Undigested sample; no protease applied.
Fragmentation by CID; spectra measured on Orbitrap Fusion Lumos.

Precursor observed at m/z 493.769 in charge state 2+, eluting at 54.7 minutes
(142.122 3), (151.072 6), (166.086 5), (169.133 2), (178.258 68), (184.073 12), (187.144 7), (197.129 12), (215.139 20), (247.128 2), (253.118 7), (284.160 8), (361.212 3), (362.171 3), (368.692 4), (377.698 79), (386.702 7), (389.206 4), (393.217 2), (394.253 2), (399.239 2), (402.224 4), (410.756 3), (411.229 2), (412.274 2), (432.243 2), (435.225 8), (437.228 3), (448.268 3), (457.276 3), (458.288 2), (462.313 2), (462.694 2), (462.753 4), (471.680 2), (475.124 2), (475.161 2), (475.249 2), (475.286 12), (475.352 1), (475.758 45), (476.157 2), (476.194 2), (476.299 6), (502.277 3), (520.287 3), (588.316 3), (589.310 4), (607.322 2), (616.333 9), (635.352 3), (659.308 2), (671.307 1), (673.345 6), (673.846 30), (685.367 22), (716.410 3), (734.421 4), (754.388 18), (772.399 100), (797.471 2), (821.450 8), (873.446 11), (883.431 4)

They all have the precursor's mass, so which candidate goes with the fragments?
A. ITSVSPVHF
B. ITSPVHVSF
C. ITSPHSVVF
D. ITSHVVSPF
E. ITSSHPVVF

Answer: B
The counts of b and y ions that match are 9 for A, 13 for B, 10 for C, 9 for D and 10 for E.

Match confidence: 99%
Matched peaks: y_1 at 166.086; a_2 at 187.144; b_2-H2O at 197.129; b_2 at 215.139; y_2 at 253.118; b_3-H2O at 284.160; y_7-H2O^2+ at 377.698; y_7^2+ at 386.702; b_8-H2O^2+ at 402.224; b_8^2+ at 411.229; y_8^2+ at 437.228; internal-PVHVS at 520.287; y_5 at 588.316; b_6 at 635.352; y_6 at 685.367; b_7-H2O at 716.410; b_7 at 734.421; y_7-H2O at 754.388; y_7 at 772.399; b_8 at 821.450; y_8 at 873.446